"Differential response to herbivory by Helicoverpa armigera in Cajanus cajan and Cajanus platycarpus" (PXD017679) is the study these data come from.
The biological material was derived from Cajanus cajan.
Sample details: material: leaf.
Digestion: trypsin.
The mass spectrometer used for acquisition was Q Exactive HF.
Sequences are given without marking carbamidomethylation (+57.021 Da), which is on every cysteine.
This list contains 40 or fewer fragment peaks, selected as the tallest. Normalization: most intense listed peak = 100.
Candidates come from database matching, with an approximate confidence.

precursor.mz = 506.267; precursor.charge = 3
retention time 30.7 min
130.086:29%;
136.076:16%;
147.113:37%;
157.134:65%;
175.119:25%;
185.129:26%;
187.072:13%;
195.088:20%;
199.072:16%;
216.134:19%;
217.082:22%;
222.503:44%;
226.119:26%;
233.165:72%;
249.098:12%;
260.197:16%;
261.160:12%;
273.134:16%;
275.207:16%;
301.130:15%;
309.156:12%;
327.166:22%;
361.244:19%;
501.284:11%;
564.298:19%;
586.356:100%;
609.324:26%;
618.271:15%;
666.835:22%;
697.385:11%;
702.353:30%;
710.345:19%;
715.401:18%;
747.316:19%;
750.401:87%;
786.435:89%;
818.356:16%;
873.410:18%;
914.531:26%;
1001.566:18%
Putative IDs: {"LADTDSKAEPQTIK": "99%"}
PTMs: none | Elemental formula: C64H109N17O25 | Intensity explained: 60% | Backbone bonds with an ion: 11 of 13 | Protein match: Ras-related protein ARA-3 (KK1_027442, A0A151S7G2) | Position in protein: 133-146 | Residues whose order the peaks leave open: T4-D5, P10-Q11
Peak identities: 130.09 y1-NH3, 147.11 y1, 157.13 a2, 185.13 b2, 187.07 int(AD), 199.07 int(DT-H2O), 216.13 int(SK), 217.08 int(DT), 226.12 int(PQ), 260.20 y2, 309.16 int(PQT-H2O), 327.17 int(PQT), 361.24 y3, 501.28 y9^2+, 586.36 y5, 609.32 y11^2+, 666.84 y12^2+, 697.39 y6-H2O, 702.35 y13^2+, 715.40 y6, 786.44 y7, 914.53 y8, 1001.57 y9